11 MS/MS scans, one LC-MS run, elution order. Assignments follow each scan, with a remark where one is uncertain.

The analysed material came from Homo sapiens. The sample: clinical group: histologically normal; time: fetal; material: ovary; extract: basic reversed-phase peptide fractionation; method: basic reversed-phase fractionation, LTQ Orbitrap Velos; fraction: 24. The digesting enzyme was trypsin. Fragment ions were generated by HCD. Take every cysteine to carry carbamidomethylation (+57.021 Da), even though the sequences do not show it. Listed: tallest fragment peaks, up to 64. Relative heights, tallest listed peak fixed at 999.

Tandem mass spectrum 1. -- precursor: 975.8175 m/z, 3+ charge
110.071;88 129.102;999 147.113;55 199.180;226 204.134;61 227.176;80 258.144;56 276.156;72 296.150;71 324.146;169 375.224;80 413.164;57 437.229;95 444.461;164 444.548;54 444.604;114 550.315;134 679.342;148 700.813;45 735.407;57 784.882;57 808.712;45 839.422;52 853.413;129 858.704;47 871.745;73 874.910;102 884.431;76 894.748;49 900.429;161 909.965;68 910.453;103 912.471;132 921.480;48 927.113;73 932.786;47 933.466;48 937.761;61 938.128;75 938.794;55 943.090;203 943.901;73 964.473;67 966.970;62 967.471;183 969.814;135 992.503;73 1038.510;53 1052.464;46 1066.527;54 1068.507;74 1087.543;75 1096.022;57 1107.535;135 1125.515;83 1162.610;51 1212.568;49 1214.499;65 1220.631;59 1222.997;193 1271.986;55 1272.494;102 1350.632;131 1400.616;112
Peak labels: 147.113 y1 +K, 276.156 y2 +E, 375.224 y3 +V, 735.407 y6 +MTK, 921.480 y8 +AD, 992.503 y9 +A, 1107.535 y10 +D, 1220.631 y11 +L, 679.342 y12^2+ +H, 1068.507 y18^2+, 1125.515 y19^2+ +N, 900.429 y23^3+, 938.128 y24^3+ +I, 227.176 b2 +II, 1162.610 b10, 784.882 b13^2+ +QYD, 853.413 b14^2+ +H, 909.965 b15^2+ +L, 967.471 b16^2+ +D, 1038.510 b18^2+ +AA, 1096.022 b19^2+ +D, 129.102 y1-H2O, 258.144 y2-H2O, 199.180 a2, 969.814 prec-H2O^3+, 110.071 immonium H
Candidates: {"IISSFKNKEDQYDHLDAADMTKVEK": "almost certain"}
Source protein: Heat shock 70 kDa protein 4 (HSPA4, P34932)

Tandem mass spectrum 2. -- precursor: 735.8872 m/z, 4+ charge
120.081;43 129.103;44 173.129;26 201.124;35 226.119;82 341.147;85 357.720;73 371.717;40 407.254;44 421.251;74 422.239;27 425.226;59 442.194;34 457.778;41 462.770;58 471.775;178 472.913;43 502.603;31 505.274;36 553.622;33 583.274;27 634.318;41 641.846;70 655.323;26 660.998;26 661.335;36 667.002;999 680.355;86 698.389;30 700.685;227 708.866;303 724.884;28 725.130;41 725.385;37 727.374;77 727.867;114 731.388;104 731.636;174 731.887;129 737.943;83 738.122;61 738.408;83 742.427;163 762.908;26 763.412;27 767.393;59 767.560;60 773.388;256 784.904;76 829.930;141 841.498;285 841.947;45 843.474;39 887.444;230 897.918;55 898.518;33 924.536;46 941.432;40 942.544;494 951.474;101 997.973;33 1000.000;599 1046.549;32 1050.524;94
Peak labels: 505.274 y5, 634.318 y6 +E, 425.226 y8^2+ +SK, 680.355 y13^2+, 708.866 y14^2+ +G, 472.913 y14^3+, 773.388 y15^2+ +E, 829.930 y16^2+ +L, 553.622 y16^3+, 887.444 y17^2+ +D, 951.474 y18^2+ +Q, 1000.000 y19^2+ +P, 667.002 y19^3+, 1050.524 y20^2+ +T, 700.685 y20^3+, 742.427 b6, 371.717 b6^2+, 841.498 b7 +V, 421.251 b7^2+, 942.544 b8 +T, 471.775 b8^2+, 641.846 b11^2+ +PQD, 698.389 b12^2+ +L, 762.908 b13^2+ +E, 1046.549 b19^2+, 924.536 b8-H2O, 462.770 b8-H2O^2+, 731.388 prec-H2O^4+, 731.636 prec-NH3^4+, 173.129 internal VT-CO, 201.124 internal VT, 226.119 internal PQ, 341.147 internal PQD, 442.194 internal TPQD, 583.274 internal PQDLE, 120.081 immonium F, 731.887 prec-NH3^4+ iso1, 763.412 b13^2+ iso1
Candidates: {"FLREPVVTPQDLEGPGRAESKESVGSR": "highly likely"}
Source protein: Microtubule-associated protein 1S (MAP1S, Q66K74)

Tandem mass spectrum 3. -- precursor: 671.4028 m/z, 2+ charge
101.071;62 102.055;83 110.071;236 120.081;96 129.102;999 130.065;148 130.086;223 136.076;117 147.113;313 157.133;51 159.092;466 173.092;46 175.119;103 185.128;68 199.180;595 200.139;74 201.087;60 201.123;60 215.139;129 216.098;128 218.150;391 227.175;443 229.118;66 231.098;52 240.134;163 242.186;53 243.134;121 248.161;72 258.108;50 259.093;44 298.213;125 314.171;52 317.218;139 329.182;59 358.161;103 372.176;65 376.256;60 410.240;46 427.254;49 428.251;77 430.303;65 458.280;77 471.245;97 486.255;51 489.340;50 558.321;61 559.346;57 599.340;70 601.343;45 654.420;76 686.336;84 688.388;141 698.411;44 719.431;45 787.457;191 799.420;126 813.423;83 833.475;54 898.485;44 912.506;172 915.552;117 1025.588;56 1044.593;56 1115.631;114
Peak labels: 147.113 y1 +K, 218.150 y2 +A, 317.218 y3 +V, 430.303 y4 +I, 559.346 y5 +E, 688.388 y6 +E, 787.457 y7 +V, 915.552 y8 +K, 458.280 y8^2+, 1044.593 y9 +E, 1115.631 y10 +A, 558.321 y10^2+, 227.175 b2 +LL, 298.213 b3 +A, 427.254 b4 +E, 654.420 b6 +KV, 912.506 b8 +EE, 1025.588 b9 +I, 129.102 y1-H2O, 130.086 y1-NH3, 200.139 y2-H2O, 201.123 y2-NH3, 199.180 a2, 157.133 internal LA-CO, 173.092 internal AE-CO, 185.128 internal LA, 201.087 internal AE, 215.139 internal EI-CO, 229.118 internal VE, 231.098 internal EE-CO, 243.134 internal EI, 259.093 internal EE, 314.171 internal LAE, 329.182 internal AEK, 358.161 internal VEE, 372.176 internal EEI, 428.251 internal AEKV, 471.245 internal VEEI, 486.255 internal EKVE, 102.055 immonium E
Candidates: {"LLAEKVEEIVAK": "almost certain"}
Source protein: Ubiquitin conjugation factor E4 B (UBE4B, O95155)

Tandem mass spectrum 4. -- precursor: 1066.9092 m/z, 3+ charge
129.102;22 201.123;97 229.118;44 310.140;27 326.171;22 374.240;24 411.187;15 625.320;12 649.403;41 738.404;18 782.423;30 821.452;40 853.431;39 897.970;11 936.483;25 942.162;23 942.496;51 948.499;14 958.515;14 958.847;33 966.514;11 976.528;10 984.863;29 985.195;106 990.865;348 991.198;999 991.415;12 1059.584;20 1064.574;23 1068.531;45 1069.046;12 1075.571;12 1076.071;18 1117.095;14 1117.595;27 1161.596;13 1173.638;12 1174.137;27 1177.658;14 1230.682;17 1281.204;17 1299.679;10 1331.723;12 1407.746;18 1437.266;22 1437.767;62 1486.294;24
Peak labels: 374.240 y3 +NLK, 649.403 y5 +FK, 821.452 y7 +GD, 936.483 y8 +D, 1064.574 y9 +K, 1177.658 y10 +I, 1407.746 y12 +TE, 1059.584 y18^2+, 1117.095 y19^2+ +D, 1173.638 y20^2+ +L, 1437.266 y25^2+, 958.515 y25^3+, 990.865 y26^3+ +P, 229.118 b2 +DL, 326.171 b3 +P, 853.431 b8, 966.514 b9 +L, 129.102 y1-H2O, 948.499 b9-H2O, 201.123 a2, 958.847 y25^3+ iso1, 991.198 y26^3+ iso1, 1117.595 y19^2+ iso1, 1174.137 y20^2+ iso1, 1437.767 y25^2+ iso1
Candidates: {"DLPPDTTLLDLQNNKITEIKDGDFKNLK": "highly likely"}
Source protein: Decorin (DCN, P07585)

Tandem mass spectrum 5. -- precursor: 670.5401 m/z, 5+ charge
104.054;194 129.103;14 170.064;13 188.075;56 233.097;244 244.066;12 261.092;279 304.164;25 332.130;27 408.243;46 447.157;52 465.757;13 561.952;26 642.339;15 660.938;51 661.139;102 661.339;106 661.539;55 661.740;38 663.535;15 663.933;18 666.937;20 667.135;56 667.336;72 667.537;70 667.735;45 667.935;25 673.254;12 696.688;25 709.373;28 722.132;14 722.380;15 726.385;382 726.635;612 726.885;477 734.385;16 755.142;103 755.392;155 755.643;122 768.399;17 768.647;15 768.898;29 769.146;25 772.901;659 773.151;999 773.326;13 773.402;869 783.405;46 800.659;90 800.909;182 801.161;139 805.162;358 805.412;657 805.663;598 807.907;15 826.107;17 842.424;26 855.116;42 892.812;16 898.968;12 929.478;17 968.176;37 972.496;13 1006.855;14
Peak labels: 304.164 y2 +ER, 408.243 y6^2+, 465.757 y7^2+ +D, 709.373 y11^2+, 842.424 y13^2+ +HE, 561.952 y13^3+, 898.968 y14^2+ +L, 642.339 y15^3+ +Q, 696.688 y16^3+ +Y, 734.385 y17^3+ +L, 783.405 y18^3+ +F, 826.107 y19^3+ +K, 855.116 y20^3+ +S, 892.812 y21^3+ +L, 968.176 y23^3+ +PE, 261.092 b2 +ME, 332.130 b3 +A, 447.157 b4 +D, 673.254 b6 +PE, 233.097 a2, 666.937 prec-H2O^5+, 667.135 prec-NH3^5+, 104.054 immonium M, 667.336 prec-NH3^5+ iso1, 667.537 prec-NH3^5+ iso2, 667.735 prec-NH3^5+ iso3
Candidates: {"MEADPELSKFLYQLHETEKEDLIREER": "highly likely"}
Source protein: U5 small nuclear ribonucleoprotein 200 kDa helicase (SNRNP200, O75643)

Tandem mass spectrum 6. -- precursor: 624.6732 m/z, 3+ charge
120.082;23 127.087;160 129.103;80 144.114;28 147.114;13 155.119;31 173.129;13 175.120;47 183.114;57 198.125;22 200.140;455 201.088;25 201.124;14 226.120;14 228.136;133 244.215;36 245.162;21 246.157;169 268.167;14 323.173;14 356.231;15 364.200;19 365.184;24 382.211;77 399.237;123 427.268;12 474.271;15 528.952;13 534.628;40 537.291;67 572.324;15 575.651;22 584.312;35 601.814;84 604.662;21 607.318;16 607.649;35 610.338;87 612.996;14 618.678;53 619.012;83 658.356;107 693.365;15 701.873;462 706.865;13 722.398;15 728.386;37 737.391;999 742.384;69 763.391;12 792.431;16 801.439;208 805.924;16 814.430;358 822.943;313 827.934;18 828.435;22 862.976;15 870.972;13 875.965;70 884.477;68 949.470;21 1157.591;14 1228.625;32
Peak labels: 175.120 y1 +R, 246.157 y2 +A, 474.271 y4 +VE, 537.291 y9^2+, 601.814 y10^2+ +E, 658.356 y11^2+ +L, 701.873 y12^2+ +S, 737.391 y13^2+ +A, 801.439 y14^2+ +K, 534.628 y14^3+, 572.324 y15^3+ +L, 399.237 b3 +[Carbamyl]-NLK, 742.384 y6-NH3, 693.365 y12-NH3^2+, 728.386 y13-H2O^2+, 792.431 y14-H2O^2+, 382.211 b3-NH3, 173.129 internal SL-CO, 183.114 internal SL-H2O, 200.140 internal KA, 201.088 internal EA, 201.124 internal SL
Candidates: {"[Carbamyl]-NLKASLENSLREVEAR": "more likely than not", "NLK[Carbamyl]ASLENSLREVEAR": "less likely"}
Too few site-determining ions to place the modification firmly.
Source protein: Keratin, type I cytoskeletal 18 (KRT18, P05783)

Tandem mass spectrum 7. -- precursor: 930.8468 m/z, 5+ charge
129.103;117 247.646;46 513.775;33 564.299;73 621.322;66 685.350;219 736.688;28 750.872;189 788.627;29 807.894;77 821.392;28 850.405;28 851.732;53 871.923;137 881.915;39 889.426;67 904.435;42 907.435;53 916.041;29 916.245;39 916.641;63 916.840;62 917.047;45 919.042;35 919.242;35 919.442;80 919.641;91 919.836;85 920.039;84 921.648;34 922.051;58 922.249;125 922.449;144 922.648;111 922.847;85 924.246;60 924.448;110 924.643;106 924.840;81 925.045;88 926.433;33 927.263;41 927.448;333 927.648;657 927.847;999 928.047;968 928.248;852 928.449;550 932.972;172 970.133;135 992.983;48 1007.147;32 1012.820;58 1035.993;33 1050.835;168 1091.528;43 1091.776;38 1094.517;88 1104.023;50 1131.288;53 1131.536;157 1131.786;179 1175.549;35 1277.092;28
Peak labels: 247.646 y3^2+ +YRR, 850.405 y13^2+, 1104.023 y17^2+, 1277.092 y20^2+ +SMQ, 851.732 y20^3+, 889.426 y21^3+ +I, 970.133 y23^3+ +IE, 1012.820 y24^3+ +Q, 1050.835 y25^3+ +N, 1094.517 y26^3+ +M, 513.775 b8^2+, 564.299 b9^2+ +T, 621.322 b10^2+ +N, 685.350 b11^2+ +Q, 750.872 b12^2+ +M, 807.894 b13^2+ +N, 871.923 b14^2+ +Q, 992.983 b16^2+ +IE, 927.448 prec-NH3^5+, 927.648 prec-NH3^5+ iso1, 927.847 prec-NH3^5+ iso2, 928.047 prec-NH3^5+ iso3
Candidates: {"KCLRPEELTNQMNQIEISMQHEQLEESFQELVEDYRR": "highly likely"}
Source protein: Histone acetyltransferase type B catalytic subunit (HAT1, O14929)

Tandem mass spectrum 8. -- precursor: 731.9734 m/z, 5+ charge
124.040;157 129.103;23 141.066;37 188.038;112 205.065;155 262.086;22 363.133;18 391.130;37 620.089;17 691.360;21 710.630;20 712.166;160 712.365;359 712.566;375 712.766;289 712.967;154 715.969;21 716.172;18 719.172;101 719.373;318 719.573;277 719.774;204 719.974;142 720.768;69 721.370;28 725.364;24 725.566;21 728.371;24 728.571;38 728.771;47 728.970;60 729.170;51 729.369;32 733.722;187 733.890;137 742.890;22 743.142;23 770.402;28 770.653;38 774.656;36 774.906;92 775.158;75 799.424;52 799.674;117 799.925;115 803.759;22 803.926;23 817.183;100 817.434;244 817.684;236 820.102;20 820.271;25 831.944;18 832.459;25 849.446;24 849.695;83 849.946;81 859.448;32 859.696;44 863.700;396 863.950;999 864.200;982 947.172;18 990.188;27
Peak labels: 832.459 y13^2+, 205.065 b2 +GM[Oxidation], 262.086 b3 +G, 391.130 b4 +E, 141.066 b2-CH4SO, 363.133 a4, 719.172 prec-CH4SO^5+, 728.371 prec-H2O^5+, 728.571 prec-NH3^5+, 719.373 prec-CH4SO^5+ iso1, 719.573 prec-CH4SO^5+ iso2, 719.774 prec-CH4SO^5+ iso3, 728.771 prec-NH3^5+ iso1, 728.970 prec-NH3^5+ iso2, 729.170 prec-NH3^5+ iso3
Candidates: {"GM[Oxidation]GEAVQEFVDKEEKDAIEELVKYQLEKTQR": "about even"}

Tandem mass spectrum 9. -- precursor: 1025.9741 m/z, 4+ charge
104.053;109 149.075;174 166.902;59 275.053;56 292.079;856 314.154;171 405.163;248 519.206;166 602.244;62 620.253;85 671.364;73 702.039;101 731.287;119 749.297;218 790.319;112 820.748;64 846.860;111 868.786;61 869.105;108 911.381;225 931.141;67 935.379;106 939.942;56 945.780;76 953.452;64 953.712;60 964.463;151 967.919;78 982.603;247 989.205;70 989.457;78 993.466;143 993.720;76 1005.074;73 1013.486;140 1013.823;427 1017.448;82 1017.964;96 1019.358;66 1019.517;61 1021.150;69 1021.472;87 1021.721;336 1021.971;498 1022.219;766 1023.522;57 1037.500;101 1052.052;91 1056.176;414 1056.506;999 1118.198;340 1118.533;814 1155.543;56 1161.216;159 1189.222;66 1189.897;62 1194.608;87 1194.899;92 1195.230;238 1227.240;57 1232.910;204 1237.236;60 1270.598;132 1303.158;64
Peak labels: 671.364 y12^2+, 1052.052 y18^2+, 820.748 y21^3+ +LED, 964.463 y26^3+, 1013.486 y27^3+ +F, 1056.176 y29^3+ +GA, 1118.198 y30^3+ +W, 1161.216 y31^3+ +E, 1194.899 y32^3+ +T, 1232.910 y33^3+ +N, 1270.598 y34^3+ +I, 292.079 b2 +MC, 405.163 b3 +I, 519.206 b4 +N, 620.253 b5 +T, 749.297 b6 +E, 935.379 b7 +W, 602.244 b5-H2O, 731.287 b6-H2O, 1021.472 prec-H2O^4+, 1021.721 prec-NH3^4+, 104.053 immonium M, 1013.823 y27^3+ iso1, 1021.971 prec-NH3^4+ iso1, 1022.219 prec-NH3^4+ iso2, 1056.506 y29^3+ iso1, 1118.533 y30^3+ iso1, 1195.230 y32^3+ iso1
Candidates: {"MCINTEWGAFGDDGSLEDIRTEFDREIDRGSLNPGK": "highly likely"}
Source protein: Hexokinase-1 (HK1, P19367)

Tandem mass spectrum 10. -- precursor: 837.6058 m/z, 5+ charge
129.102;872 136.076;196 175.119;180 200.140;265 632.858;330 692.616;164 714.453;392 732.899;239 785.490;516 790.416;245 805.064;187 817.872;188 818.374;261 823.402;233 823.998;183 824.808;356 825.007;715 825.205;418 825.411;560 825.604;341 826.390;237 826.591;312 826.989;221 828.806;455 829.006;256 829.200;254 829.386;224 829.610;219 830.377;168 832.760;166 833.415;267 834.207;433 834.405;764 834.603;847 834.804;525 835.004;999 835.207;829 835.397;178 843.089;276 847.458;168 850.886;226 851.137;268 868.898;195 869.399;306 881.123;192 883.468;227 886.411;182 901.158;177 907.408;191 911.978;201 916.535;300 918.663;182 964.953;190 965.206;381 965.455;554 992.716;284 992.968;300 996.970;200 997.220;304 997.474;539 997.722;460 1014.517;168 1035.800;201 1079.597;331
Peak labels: 175.119 y1 +R, 714.453 y6, 785.490 y7 +A, 916.535 y8 +M, 1079.597 y9 +Y, 632.858 y11^2+ +GK, 732.899 y13^2+ +AE, 790.416 y14^2+ +D, 805.064 y21^3+, 823.402 y34^5+, 200.140 b2 +AK, 886.411 b14^2+, 907.408 b22^3+, 1035.800 b26^3+, 824.808 prec-CH4SO^5+, 834.207 prec-NH3^5+, 136.076 immonium Y, 825.007 prec-CH4SO^5+ iso1, 825.205 prec-CH4SO^5+ iso2, 825.411 prec-CH4SO^5+ iso3, 834.405 prec-NH3^5+ iso1, 834.603 prec-NH3^5+ iso2, 834.804 prec-NH3^5+ iso3
Candidates: {"AKQYM[Oxidation]EEENYDKIISECSKEIDAEGKYMAEALLLR": "highly likely"}
Source protein: Mitochondrial import receptor subunit TOM70 (TOMM70, O94826)

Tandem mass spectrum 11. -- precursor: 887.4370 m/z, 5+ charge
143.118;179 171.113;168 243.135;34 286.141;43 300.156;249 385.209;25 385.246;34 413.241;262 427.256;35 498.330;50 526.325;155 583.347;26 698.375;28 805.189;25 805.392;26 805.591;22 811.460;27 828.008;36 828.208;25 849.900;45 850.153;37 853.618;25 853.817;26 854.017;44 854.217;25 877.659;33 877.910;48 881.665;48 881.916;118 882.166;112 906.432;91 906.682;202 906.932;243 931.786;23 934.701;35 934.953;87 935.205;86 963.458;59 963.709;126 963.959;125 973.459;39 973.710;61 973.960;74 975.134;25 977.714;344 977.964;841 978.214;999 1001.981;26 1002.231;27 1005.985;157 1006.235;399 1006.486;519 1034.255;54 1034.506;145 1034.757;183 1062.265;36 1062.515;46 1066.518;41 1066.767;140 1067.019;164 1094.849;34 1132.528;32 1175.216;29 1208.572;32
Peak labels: 1132.528 y28^3+, 1175.216 y29^3+ +Q, 171.113 b2 +AV, 300.156 b3 +E, 413.241 b4 +L, 526.325 b5 +L, 583.347 b6 +G, 698.375 b7 +D, 811.460 b8 +I, 973.459 y16-NH3^2+, 143.118 a2, 385.246 a4, 498.330 a5, 973.960 y16-NH3^2+ iso1
Candidates: {"AVELLGDIVQNCSLEDSQIEKERDVILREMQENDASMR": "about even"}